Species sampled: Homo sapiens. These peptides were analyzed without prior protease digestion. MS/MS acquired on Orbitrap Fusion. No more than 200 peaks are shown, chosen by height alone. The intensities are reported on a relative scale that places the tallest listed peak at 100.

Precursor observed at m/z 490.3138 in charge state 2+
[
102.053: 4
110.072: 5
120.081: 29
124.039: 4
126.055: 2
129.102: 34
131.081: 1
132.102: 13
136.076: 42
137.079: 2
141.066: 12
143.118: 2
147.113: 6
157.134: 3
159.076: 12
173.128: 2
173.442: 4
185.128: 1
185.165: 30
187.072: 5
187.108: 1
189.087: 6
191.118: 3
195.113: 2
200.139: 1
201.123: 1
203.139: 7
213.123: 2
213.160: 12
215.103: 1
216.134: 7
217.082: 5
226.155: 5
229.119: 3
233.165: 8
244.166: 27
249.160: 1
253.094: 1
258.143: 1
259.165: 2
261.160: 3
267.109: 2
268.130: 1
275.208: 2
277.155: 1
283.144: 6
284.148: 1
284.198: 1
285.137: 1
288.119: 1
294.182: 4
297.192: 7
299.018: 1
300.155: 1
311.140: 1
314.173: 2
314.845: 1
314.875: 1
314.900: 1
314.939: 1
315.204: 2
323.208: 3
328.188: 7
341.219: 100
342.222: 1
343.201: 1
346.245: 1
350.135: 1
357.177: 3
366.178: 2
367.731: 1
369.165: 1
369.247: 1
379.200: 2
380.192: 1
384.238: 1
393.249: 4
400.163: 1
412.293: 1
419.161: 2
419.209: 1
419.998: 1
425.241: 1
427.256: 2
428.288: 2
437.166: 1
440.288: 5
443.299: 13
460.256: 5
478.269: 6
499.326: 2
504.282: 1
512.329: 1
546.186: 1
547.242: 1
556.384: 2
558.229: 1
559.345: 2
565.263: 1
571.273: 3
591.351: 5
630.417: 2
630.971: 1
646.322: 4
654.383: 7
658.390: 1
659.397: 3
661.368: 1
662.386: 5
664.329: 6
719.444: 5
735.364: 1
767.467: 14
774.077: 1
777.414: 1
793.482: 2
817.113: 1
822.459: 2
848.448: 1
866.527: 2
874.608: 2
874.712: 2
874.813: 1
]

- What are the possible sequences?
  LVIDVVPPK 0.99

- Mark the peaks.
  147.113 (y1), 244.166 (y2), 341.219 (y3), 440.288 (y4), 654.383 (y6), 767.467 (y7), 384.238 (y7++), 213.160 (b2), 129.102 (y1-H2O), 226.155 (y2-H2O), 323.208 (y3-H2O), 185.165 (a2), 294.182 (int. VPP), 314.173 (int. DVV), 328.188 (int. VID), 393.249 (int. VVPP), 427.256 (int. VIDV), 342.222 (y3 iso1)
Another precursor seems to contribute: GEYSKVLAI (2+, m/z 490.28): 132.102 (y1), 187.072 (b2), 203.139 (y2), 350.135 (b3), 437.166 (b4), 565.263 (b5), 630.417 (y6), 664.329 (b6), 777.414 (b7), 793.482 (y7), 848.448 (b8)